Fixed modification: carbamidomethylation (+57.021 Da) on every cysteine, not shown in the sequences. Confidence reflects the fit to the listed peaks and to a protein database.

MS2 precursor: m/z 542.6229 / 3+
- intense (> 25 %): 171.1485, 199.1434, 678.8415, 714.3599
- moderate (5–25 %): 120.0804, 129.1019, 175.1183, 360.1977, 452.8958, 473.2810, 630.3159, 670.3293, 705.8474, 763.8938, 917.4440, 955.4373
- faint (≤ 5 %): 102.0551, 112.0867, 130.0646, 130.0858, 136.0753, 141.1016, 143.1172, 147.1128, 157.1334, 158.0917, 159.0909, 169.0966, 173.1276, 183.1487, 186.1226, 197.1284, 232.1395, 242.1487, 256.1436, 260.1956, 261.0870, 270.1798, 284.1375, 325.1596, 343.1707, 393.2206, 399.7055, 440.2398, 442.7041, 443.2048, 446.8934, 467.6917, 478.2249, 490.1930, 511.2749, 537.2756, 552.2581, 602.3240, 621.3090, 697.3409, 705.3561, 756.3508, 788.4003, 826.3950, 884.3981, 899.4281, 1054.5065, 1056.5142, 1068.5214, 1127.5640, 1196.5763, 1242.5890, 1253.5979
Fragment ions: y1 +R 175.1183 | y2 +G 232.1395 | y3 +Q 360.1977 | y4 +I 473.2810 | y5 +E 602.3240 | y6 +W 788.4003 | y7 +E 917.4440 | y8++ +R 537.2756 | y9++ +W 630.3159 | y10++ +P 678.8415 | y10+++ 452.8958 | y11++ +A 714.3599 | y12++ +V 763.8938 | b2 +VV 199.1434 | b3 +A 270.1798 | y1-NH3 158.0917 | y3-NH3 343.1707 | y7-H2O 899.4281 | y8-NH3 1056.5142 | y9-NH3 1242.5890 | y9-H2O++ 621.3090 | y10-NH3++ 670.3293 | y11-H2O++ 705.3561 | y11-NH3++ 705.8474 | a2 171.1485 | int(AP-CO) 141.1016 | int(AP) 169.0966 | int(IQ) 242.1487 | int(PW-CO) 256.1436 | int(PW) 284.1375 | int(PWR) 440.2398 | int(APWR) 511.2749 | int(PWREWE) 884.3981 | imm(E) 102.0551 | imm(R-NH3) 112.0867 | imm(W) 159.0909
Possible identities: {"VVAPWREWEIQGR": 0.99}
PTMs: none | Chemical formula: C75H112N22O19 | Calculated monoisotopic mass: 1624.8474 Da | Precursor error: -0.3 ppm | Intensity explained: 86% | Neutral mass: 1624.847 Da

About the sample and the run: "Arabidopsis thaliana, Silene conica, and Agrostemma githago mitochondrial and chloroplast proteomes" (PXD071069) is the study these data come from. Protease used: trypsin. Mass spectrometer Q Exactive HF, fragmentation HCD.